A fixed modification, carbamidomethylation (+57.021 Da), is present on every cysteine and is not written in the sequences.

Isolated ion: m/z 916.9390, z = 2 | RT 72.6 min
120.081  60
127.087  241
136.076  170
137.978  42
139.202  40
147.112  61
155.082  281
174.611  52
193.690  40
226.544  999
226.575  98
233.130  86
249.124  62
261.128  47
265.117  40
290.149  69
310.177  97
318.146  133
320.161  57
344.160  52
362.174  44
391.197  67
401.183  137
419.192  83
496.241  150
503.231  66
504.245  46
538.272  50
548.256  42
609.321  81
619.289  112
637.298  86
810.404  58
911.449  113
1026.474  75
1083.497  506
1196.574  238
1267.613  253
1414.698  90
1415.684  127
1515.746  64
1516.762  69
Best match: GPYTFAIGDTSNLGEYK
Reliability: very high
Next best: none close
PTMs: none
Molecular formula: C83H121N19O28
Error: +0.3 ppm
Intensity explained: 68%
Bond coverage: 13 of 16
Measured neutral mass: 1831.863 Da
Labelled peaks:
| m/z | ion |
|---|---|
| 120.081 | Imm-F |
| 127.087 | a2 |
| 136.076 | Imm-Y |
| 147.112 | y1 |
| 155.082 | b2 |
| 249.124 | TF internal |
| 265.117 | YT internal |
| 290.149 | a3 |
| 310.177 | y2 |
| 318.146 | b3 |
| 320.161 | TFA internal |
| 344.160 | PYT-H2O internal |
| 362.174 | PYT internal |
| 391.197 | a4 |
| 401.183 | b4-H2O |
| 419.192 | b4 |
| 496.241 | y4 |
| 548.256 | b5-H2O |
| 609.321 | y5 |
| 619.289 | b6-H2O |
| 637.298 | b6 |
| 810.404 | y7 |
| 911.449 | y8 |
| 1026.474 | y9 |
| 1083.497 | y10 |
| 1196.574 | y11 |
| 1267.613 | y12 |
| 1414.698 | y13 |
| 1515.746 | y14 |
| 1516.762 | y14 iso1 |

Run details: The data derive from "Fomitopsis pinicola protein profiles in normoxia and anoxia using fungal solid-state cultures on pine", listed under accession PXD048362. Species of origin: Fomitopsis pinicola. Enzyme used for proteolysis: trypsin. Instrument used: Orbitrap Exploris 480.